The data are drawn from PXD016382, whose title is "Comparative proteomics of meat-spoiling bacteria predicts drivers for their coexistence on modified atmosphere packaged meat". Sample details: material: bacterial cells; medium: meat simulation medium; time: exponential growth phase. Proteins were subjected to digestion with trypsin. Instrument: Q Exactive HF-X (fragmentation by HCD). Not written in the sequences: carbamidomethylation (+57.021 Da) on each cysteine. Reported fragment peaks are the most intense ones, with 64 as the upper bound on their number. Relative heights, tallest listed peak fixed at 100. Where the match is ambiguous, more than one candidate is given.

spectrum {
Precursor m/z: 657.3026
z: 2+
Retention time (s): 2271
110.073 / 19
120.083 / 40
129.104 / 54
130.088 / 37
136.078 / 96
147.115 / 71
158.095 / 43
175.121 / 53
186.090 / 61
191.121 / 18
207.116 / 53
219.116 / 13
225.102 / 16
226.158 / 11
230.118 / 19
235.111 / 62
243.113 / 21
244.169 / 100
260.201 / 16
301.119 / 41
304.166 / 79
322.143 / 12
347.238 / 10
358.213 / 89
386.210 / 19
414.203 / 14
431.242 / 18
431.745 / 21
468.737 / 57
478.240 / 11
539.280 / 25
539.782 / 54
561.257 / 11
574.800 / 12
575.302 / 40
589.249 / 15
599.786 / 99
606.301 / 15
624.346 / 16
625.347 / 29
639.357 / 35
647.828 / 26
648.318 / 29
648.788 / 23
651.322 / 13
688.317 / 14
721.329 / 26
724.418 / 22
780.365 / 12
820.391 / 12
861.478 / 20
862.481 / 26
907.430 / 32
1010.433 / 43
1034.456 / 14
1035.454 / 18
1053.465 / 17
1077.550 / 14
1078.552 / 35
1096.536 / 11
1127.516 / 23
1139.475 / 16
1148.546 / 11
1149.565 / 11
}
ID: DFDREAFEER
Chance of being right: 99%
Calculated monoisotopic mass: 1312.5684 Da | Precursor error: +16.9 ppm | Explained intensity: 27% | Protein's organism: Brochothrix thermosphacta | Precursor neutral mass: 1312.591 Da | Residues the ladder does not order: F2-D3, A6-E8
Peak identities: y9 2+ = 599.786, y2 = 304.166, a2 = 235.111, y7 2+ = 468.737, y1 = 175.121, y1-NH3 = 158.095, b8 = 1010.433, imm F = 120.083, parent-NH3 2+ = 648.788, b9 = 1139.475, y5 = 651.322, y6 = 780.365